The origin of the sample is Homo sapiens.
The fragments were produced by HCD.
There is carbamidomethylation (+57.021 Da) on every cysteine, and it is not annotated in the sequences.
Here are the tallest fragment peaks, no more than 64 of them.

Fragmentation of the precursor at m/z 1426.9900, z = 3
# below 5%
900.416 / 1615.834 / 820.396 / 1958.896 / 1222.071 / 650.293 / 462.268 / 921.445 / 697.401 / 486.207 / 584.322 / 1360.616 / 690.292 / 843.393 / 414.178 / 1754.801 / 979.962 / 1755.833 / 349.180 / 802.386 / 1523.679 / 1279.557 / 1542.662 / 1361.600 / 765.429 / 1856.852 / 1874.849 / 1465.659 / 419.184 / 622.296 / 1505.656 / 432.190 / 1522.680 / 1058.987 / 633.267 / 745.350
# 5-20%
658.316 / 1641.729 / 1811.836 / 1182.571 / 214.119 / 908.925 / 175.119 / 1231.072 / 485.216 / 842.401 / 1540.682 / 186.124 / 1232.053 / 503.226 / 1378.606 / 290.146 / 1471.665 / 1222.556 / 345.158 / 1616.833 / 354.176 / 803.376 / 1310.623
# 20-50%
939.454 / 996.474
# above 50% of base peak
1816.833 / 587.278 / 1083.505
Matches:
1. SMSAFDPLKNQDEINKNVMSAFGLTDDQVSGPPSAPAEDR [90%]
PTMs: none
Cleavages seen: 19 of 39
Protein match: Protein TFG (TFG, Q92734)
Protein positions: 164-203
Organism: Homo sapiens
Observed mass: 4277.948 Da
Order not fixed by the main ion series: S1-K16, N17-M19, S20-A21, P36-A37
Peak annotations:
* 587.28 = y5
* 1083.51 = y11
* 939.45 = y9
* 996.47 = y10
* 658.32 = y6
* 1641.73 = y16
* 1811.84 = y18
* 1182.57 = y12
* 214.12 = internal NV
* 175.12 = y1
* 1231.07 = y24++
* 842.40 = y8
* 1540.68 = y15
* 186.12 = internal NV-CO
* 290.15 = y2
* 1222.56 = y24-NH3++
* 345.16 = internal NVM
* 1310.62 = y13
* 1958.90 = y19
* 1222.07 = y24-H2O++
* 921.45 = y9-H2O
* 1754.80 = y17
* 979.96 = y19++
* 1523.68 = y15-NH3
* 419.18 = y3
* 432.19 = internal NVMS
* 1522.68 = y15-H2O
* 1058.99 = y21++
* 745.35 = y7